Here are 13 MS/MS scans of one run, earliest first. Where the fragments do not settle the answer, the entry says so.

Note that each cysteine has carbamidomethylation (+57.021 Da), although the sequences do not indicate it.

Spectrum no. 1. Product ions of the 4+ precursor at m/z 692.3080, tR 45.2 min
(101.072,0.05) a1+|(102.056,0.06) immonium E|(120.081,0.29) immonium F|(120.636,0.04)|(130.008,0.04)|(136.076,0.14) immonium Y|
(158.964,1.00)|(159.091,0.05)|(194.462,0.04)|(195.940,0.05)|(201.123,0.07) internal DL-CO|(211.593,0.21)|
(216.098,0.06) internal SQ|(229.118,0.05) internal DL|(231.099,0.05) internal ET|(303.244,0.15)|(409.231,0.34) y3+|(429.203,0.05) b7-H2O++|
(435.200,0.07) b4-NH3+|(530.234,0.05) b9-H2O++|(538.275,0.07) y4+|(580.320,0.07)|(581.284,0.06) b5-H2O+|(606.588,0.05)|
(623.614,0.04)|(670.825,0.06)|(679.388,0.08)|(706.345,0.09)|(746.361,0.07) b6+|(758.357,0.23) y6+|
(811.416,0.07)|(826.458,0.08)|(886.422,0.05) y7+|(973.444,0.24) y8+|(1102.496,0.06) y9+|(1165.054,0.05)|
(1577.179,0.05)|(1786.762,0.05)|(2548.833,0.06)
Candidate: QVHSFFEDSQDLETESQGYEPHR via the M+1 peak (prob. 90%)
Organism: Synechocystis sp.

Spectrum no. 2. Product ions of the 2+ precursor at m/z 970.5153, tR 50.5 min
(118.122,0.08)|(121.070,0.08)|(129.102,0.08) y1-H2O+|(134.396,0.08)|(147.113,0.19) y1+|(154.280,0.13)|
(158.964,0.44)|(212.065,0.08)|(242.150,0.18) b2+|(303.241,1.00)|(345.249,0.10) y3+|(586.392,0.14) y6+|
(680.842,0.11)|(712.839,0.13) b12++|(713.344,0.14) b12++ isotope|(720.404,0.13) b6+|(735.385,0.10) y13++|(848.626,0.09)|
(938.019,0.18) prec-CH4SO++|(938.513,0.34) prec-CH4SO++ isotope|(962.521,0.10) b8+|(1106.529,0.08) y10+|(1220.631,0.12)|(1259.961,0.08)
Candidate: LQVEHLIEM(ox)EDAAVVVK via the M+1 peak (prob. 99%)
Organism: Synechocystis sp.

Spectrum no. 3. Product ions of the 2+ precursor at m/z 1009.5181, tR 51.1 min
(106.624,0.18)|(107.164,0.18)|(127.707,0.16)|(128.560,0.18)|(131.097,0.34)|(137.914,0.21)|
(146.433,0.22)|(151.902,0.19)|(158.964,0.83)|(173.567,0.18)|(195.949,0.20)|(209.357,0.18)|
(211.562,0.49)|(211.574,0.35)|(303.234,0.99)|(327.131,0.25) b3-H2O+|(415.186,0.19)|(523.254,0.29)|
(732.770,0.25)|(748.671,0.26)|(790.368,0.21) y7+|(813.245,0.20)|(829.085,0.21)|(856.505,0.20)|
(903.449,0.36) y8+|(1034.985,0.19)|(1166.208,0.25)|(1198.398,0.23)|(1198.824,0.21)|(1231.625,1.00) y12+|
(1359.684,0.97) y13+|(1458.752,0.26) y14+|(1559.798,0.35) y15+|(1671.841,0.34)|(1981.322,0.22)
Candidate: EQSITVQGASILSEGEVNR via the M+1 peak (prob. 90%)
Organism: Synechocystis sp.

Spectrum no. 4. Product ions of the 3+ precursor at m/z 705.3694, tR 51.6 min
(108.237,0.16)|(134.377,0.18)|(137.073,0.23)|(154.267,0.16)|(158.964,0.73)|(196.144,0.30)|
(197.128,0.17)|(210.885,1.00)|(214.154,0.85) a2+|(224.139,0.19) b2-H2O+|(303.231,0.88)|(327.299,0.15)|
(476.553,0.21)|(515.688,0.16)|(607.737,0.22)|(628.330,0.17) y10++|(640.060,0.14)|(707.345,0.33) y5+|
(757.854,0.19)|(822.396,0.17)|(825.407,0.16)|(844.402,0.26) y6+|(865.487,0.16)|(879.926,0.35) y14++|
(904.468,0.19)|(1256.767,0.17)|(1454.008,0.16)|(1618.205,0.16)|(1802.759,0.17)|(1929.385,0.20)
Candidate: QIIVEQM(ox)INAIHQEFQR via the M+1 peak (prob. 85%)
Organism: Synechocystis sp.

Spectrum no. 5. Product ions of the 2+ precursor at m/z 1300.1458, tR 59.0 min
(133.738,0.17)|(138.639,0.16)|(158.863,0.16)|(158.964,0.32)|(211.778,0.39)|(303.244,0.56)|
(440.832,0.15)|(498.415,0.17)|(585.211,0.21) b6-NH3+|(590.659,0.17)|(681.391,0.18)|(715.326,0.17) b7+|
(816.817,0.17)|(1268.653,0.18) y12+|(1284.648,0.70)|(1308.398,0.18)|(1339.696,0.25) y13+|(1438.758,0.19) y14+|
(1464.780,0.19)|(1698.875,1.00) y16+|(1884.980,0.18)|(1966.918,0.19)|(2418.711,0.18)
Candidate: DGDNVTIGQPYVAGATVEGEILSHR via the M+1 peak (prob. 60%)

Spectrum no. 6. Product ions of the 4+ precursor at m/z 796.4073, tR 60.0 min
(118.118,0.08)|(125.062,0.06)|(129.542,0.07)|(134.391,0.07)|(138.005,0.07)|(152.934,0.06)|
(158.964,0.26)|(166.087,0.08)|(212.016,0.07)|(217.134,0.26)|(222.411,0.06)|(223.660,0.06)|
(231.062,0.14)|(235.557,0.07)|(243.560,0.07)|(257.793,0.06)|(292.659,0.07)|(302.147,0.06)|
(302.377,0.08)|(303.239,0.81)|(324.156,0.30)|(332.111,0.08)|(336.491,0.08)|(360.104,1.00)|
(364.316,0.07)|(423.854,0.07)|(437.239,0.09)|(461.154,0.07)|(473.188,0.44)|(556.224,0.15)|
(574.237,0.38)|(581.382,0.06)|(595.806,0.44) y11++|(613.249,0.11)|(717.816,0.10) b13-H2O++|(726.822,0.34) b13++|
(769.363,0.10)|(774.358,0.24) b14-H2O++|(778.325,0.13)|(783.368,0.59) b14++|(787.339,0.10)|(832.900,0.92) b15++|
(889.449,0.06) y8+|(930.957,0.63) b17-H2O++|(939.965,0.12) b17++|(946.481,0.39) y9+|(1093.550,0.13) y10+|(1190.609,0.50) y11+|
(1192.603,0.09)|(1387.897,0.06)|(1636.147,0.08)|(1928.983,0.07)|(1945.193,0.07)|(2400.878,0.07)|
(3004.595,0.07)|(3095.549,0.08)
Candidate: DLNGHTDRPSEETLVITIPFGSGQELVEK via the M+1 peak (prob. 90%)
Organism: Synechocystis sp.

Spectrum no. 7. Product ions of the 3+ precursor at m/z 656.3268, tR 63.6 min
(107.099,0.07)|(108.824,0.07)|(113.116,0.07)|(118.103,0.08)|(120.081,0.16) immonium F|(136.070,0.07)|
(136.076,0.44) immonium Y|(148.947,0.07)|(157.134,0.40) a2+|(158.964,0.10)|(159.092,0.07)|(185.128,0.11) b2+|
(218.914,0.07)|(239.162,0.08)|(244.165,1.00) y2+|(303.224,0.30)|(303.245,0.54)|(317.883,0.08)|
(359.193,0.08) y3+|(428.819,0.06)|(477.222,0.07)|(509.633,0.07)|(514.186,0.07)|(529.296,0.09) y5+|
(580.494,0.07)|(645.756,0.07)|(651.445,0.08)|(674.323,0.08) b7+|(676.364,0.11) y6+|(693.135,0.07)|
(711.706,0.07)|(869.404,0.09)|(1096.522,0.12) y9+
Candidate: ALTADMAPVYEQFGLDPK via the M+1 peak (prob. 90%)
Organism: Synechocystis sp.

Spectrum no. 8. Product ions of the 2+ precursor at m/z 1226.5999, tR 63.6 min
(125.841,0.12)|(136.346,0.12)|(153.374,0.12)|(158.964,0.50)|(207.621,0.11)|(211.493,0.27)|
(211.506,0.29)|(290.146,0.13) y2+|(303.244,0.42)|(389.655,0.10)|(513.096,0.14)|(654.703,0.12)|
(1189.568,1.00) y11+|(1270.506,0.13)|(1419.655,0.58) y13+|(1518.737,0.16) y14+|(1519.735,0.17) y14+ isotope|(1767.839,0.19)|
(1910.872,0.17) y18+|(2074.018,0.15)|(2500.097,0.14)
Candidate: LEANLGSFTVTEPSIELTSGDDR via the M+1 peak (prob. 60%)

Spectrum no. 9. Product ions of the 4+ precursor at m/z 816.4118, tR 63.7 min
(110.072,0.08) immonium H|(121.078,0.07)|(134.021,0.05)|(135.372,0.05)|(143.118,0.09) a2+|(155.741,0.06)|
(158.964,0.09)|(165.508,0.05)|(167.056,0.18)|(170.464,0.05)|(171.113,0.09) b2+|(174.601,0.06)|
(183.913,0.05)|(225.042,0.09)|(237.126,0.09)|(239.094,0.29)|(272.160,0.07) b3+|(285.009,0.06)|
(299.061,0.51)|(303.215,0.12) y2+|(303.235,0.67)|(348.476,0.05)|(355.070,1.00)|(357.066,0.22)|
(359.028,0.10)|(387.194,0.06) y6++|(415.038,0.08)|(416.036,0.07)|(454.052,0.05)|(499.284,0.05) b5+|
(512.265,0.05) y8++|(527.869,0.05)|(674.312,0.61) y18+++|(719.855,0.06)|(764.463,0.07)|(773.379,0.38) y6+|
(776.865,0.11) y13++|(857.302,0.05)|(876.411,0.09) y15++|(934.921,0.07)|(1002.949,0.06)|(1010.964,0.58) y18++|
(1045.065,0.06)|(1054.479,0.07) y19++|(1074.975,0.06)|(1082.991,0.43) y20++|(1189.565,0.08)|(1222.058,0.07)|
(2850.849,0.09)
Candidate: GLTQVLSLATLGSPGDAQDLADDLHPEDEKR via the M+1 peak (prob. 90%)
Organism: Synechocystis sp.

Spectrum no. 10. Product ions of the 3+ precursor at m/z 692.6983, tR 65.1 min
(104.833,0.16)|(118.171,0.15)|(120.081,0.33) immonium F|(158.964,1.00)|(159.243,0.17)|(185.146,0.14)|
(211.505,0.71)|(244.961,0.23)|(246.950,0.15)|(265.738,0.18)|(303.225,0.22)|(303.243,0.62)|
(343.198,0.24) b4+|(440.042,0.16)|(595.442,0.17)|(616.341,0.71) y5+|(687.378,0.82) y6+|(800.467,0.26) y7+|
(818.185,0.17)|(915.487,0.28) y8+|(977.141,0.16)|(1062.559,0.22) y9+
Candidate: ISAAINSEQVFDIAAQEIR via the M+1 peak (prob. 90%)
Organism: Synechocystis sp.

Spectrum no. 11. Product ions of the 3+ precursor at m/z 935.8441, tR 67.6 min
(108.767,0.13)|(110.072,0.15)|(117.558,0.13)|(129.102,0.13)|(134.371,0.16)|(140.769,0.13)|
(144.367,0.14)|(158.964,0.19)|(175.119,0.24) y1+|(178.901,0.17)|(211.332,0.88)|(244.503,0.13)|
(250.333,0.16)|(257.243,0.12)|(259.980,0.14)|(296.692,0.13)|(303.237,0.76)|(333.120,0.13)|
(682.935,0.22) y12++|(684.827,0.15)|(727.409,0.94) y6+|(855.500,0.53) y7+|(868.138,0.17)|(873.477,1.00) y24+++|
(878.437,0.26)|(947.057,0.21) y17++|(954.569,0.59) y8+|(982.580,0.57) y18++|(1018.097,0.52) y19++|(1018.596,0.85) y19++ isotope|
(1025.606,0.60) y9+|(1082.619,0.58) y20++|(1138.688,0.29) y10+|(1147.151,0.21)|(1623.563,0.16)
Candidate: VSPDNQEAANVSEVLLLAVKPQVLDR via the M+1 peak (prob. 90%)
Organism: Synechocystis sp.

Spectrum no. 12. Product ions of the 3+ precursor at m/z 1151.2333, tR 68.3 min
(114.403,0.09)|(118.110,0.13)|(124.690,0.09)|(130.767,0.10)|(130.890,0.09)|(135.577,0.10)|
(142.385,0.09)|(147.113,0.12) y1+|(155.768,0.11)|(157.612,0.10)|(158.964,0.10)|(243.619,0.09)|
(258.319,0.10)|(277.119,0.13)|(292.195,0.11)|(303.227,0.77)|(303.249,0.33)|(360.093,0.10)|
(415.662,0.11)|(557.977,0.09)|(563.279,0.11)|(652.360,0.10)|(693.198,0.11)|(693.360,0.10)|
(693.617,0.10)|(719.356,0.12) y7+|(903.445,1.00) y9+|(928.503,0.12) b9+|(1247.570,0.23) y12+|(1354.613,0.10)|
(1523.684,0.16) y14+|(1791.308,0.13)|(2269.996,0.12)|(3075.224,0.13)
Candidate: GTLSLQVTQVDGSTGEIAGIFESEQPSDTDLGAK via the M+1 peak (prob. 60%)

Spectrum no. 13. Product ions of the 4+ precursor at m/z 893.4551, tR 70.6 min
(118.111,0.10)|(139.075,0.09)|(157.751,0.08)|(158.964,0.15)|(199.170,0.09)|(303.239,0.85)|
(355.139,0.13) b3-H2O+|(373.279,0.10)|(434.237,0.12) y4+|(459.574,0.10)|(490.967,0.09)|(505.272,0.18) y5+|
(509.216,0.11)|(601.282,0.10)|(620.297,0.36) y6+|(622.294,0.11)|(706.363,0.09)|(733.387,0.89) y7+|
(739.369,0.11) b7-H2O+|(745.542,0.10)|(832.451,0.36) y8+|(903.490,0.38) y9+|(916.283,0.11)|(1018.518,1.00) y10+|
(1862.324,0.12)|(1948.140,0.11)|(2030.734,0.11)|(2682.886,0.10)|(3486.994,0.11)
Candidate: EWGATIVGGNICKPETLSPALENIDAVIDASTAR via the M+2 peak (prob. 60%)

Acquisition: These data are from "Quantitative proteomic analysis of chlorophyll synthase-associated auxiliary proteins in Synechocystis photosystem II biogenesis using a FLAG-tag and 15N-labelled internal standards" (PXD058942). The sample analysed here came from Synechocystis sp. PCC 6803. Thylakoid membranes solubilized with dodecyl-maltoside and glycol-diosgenin; anti-FLAG immunoaffinity purification of FLAG-ChlG; eluate spiked with 15N-labelled concatenated peptide standard; Lys-C/trypsin digestion; LC-MS/MS on Q Exactive HF. Experimental condition: strain: FLAG-ChlG/ΔchlG/ΔhliC; genotype: FLAG-tagged ChlG, chlG deletion, hliC knockout; material: thylakoid membranes; treatment: high light (300 µmol photons m-2 s-1); time: 2 h high light; medium: BG11; extract: anti-FLAG pulldown of FLAG-ChlG complexes. Proteolytic enzyme: trypsin. MS/MS acquired on Q Exactive HF.